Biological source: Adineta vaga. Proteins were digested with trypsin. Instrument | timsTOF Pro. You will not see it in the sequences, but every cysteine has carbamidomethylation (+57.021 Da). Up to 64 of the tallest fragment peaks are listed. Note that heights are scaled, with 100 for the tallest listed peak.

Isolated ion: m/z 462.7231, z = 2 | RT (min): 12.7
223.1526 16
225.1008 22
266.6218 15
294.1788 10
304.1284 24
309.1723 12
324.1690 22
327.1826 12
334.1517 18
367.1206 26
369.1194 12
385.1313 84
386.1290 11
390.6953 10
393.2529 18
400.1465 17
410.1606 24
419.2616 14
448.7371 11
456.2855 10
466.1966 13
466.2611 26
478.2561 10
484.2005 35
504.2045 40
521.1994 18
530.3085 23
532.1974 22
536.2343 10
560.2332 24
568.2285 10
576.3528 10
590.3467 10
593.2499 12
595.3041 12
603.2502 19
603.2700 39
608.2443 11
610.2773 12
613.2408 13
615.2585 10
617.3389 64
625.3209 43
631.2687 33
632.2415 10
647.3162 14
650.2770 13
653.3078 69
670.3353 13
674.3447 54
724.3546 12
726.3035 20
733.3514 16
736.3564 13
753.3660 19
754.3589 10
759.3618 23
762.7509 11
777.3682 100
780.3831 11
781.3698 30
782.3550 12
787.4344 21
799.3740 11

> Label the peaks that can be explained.
y2 294.1788 | y3 393.2529 | y4 530.3085 | y5 617.3389 | y5^2 309.1723 | y6 777.3682 | b4 532.1974 | b5 631.2687 | y6-H2O 759.3618 | a4 504.2045 | a5 603.2700 | internal SHV 324.1690 | internal CSH-H2O 367.1206 | internal CSH 385.1313 | internal CSHV 484.2005

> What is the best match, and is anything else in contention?
FCSHVFK (prob. 0.95)

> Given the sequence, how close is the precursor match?
The computed m/z is 462.7235; the error is therefore -0.8 ppm.

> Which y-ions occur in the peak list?
y2, y3, y4, y5 and y6.

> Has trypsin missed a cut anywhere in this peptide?
Zero.

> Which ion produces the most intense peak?
The signal at m/z 777.3682 corresponds to y6, namely the last 6 residues (CSHVFK), charge 1+.